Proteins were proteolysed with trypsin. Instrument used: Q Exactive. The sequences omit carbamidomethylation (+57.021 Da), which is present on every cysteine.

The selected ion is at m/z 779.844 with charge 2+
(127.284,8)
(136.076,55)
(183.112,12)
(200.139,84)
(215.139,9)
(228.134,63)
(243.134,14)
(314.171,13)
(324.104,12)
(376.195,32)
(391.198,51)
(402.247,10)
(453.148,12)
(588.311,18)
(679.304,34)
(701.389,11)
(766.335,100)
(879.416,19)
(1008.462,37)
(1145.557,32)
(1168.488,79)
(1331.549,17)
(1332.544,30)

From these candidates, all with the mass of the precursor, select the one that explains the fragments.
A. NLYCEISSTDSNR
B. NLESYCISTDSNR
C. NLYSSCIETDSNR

Pick A, NLYCEISSTDSNR.

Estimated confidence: high, 99%
Peak labels: 766.335 y7; 200.139 a2; 1168.488 y10; 228.134 b2; 136.076 imm Y; 391.198 b3; 1008.462 y9; 679.304 y6; 376.195 y3; 879.416 y8; 1331.549 y11; 243.134 EI internal; 324.104 YC internal; 453.148 YCE internal; 215.139 EI-CO internal